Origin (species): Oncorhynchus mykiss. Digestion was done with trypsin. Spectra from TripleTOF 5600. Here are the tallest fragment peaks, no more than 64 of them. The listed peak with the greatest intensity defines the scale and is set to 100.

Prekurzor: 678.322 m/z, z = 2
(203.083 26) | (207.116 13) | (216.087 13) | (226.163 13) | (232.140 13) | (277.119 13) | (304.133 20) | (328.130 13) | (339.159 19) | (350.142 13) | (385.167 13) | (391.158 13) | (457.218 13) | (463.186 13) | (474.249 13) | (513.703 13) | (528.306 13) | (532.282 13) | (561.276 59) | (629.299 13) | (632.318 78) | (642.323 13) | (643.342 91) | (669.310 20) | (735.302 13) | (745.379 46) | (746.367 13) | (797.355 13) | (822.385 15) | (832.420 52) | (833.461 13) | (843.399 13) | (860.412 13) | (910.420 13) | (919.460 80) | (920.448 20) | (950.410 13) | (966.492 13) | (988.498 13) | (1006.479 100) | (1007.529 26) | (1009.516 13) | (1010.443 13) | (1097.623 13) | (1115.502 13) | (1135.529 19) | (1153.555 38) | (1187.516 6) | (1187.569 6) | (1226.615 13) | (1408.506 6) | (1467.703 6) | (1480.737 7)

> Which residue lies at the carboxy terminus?
It is arginine (R).

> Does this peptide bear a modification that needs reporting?
Nope.

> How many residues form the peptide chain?
It has 13 residues.

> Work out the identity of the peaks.
203.083  b2
232.140  y2
457.218  y4-NH3
474.249  y4
561.276  y5
632.318  y6
669.310  parent-H2O 2+
832.420  y8
919.460  y9
988.498  y10-H2O
1006.479  y10
1135.529  y11-H2O
1153.555  y11

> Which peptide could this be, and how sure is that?
AMFSSSLASNQGR
Match confidence: 99%

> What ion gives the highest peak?
The ion at m/z 1006.479 is y10, corresponding to the last 10 residues (SSSLASNQGR), charge 1+.

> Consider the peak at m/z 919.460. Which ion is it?
The ion y9 gives the peak at m/z 919.460; it corresponds to the last 9 residues (SSLASNQGR), charge 1+.